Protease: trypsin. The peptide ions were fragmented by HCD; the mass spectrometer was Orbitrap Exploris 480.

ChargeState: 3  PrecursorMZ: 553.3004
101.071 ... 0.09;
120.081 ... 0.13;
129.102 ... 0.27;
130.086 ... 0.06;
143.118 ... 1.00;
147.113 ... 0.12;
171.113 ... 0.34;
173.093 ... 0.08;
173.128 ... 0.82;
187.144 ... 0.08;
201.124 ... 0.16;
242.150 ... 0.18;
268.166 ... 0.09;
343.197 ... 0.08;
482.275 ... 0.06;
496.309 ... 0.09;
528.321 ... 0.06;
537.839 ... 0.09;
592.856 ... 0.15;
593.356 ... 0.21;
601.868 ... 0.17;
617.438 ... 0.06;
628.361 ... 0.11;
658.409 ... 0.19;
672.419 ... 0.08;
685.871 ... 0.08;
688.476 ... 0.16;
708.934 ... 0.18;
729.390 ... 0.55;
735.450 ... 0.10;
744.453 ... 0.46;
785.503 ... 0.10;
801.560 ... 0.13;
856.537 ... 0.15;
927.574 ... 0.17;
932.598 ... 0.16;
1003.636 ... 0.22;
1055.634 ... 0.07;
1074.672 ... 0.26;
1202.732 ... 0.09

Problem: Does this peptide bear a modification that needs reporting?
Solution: No reportable modification.

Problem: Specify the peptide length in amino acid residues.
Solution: A total of 15 residues.

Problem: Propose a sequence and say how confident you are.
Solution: SLSDAEQAALQRLQK [99%]

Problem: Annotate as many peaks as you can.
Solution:
ion	m/z
y1	147.113
y5	672.419
y6	785.503
y7	856.537
y8	927.574
y9	1055.634
y9++	528.321
y11++	628.361
y12++	685.871
y13++	729.390
b2	201.124
y1-H2O	129.102
y1-NH3	130.086
a2	173.128
Imm-Q	101.071
Further peaks fit a co-eluting peptide: GIATLQAAMLATKLKK (3+, m/z 553.34): b2 171.113, b3 242.150, b4 343.197, y5 617.438, y6 688.476, y7 801.560, y8 932.598, y9 1003.636, y10 1074.672, y11 1202.732